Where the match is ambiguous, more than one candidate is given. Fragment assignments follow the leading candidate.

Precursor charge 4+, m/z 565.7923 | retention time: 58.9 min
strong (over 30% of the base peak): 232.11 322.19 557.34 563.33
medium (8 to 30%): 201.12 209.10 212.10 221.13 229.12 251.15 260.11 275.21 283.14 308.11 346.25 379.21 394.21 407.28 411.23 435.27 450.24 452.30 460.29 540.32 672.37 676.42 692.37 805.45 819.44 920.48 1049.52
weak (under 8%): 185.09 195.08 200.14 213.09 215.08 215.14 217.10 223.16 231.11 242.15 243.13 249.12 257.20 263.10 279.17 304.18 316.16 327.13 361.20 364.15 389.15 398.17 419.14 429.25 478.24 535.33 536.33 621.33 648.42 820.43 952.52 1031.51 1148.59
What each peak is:
185.09 → internal DP-CO
200.14 → internal AK
201.12 → internal VE-CO
209.10 → internal AH
212.10 → internal PN
213.09 → internal DP
215.14 → internal LE-CO
221.13 → internal TF-CO
223.16 → internal HI-CO
229.12 → internal VE
231.11 → internal TF-H2O
232.11 → internal C(cam)V-CO
242.15 → internal IQ
243.13 → internal LE
249.12 → internal TF
251.15 → internal HI
257.20 → y2-H2O
260.11 → internal C(cam)V
263.10 → internal FD
275.21 → y2
279.17 → y5 2+
283.14 → internal PNA
304.18 → b3-H2O
308.11 → internal FC(cam)
322.19 → b3
327.13 → internal DPN
346.25 → y3
364.15 → internal TFD
379.21 → internal HIQ
389.15 → internal C(cam)VE
398.17 → internal DPNA
411.23 → internal PNAK
435.27 → b4
450.24 → internal AHIQ
460.29 → y4
535.33 → a5
540.32 → y5-NH3
557.34 → y5
563.33 → b5
648.42 → a6
672.37 → y6
676.42 → b6
805.45 → b7
819.44 → y7
920.48 → y8
952.52 → b8
1031.51 → y9-H2O
1049.52 → y9
1148.59 → y10
Assignment: LAHIQLEFC(cam)VETFDPNAKK
Certainty: firm, 99%
Monoisotopic mass: 2259.1358 Da
Precursor mass error: +1.9 ppm
Intensity explained: 88%
Bonds covered: 15 of 18

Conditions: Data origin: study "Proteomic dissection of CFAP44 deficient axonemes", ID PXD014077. Sample from Leishmania mexicana MHOM/GT/2001/U1103. Promastigotes extracted with 1% octylglucoside, then 1M NaCl; flagellar skeletons purified by sucrose gradient centrifugation; FASP tryptic digestion; LC-MS/MS on Q Exactive; label-free quantitation (SINQ). Sample conditions: strain: MHOM/GT/2001/U1103 Cas9 T7; material: flagellar skeletons (axonemes) of promastigotes; genotype: parental (Cas9 T7); extract: detergent- and salt-insoluble flagellar skeleton fraction. enzyme=trypsin. The instrument in this experiment was Q Exactive; ions were fragmented by HCD.